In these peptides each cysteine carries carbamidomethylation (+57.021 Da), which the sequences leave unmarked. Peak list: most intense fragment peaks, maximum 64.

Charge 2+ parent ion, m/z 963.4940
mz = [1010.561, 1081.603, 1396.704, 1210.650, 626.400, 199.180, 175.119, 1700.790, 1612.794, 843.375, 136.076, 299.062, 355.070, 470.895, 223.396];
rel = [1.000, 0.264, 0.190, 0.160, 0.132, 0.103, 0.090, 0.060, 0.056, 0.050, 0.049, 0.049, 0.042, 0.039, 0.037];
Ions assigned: y1 (175.119) | y6 (626.400) | y10 (1010.561) | y11 (1081.603) | y12 (1210.650) | y14 (1396.704) | y16 (1612.794) | a2 (199.180)
Putative peptide: LLSSEGEEAPSAEGPLAIR (90%)
Elemental formula: C82H136N22O31 | Calculated monoisotopic mass: 1924.9742 Da | Error: -0.4 ppm | Cleavages seen: 7 of 18 | Source protein: guanosine-3',5'-bis(diphosphate) 3'-diphosphatase (spoT, A0A069Q2V6) | Location: 542-560

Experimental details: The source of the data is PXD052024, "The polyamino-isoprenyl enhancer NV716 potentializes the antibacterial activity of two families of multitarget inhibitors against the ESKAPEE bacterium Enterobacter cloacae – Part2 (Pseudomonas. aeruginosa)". Sample organism: Pseudomonas aeruginosa BWHPSA046. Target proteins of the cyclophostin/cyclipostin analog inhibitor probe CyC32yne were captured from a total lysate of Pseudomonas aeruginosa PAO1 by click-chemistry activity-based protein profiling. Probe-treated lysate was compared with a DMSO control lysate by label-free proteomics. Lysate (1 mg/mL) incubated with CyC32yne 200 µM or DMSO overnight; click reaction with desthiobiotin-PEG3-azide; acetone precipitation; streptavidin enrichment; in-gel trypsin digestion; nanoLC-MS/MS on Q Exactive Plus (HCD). Conditions of this sample: strain: PAO1; material: total cell lysate; extract: streptavidin enrichment of desthiobiotin-clicked proteins. Proteins were digested with trypsin. Which instrument? Q Exactive Plus. Charge deconvolution was applied to those fragments whose charge was readable.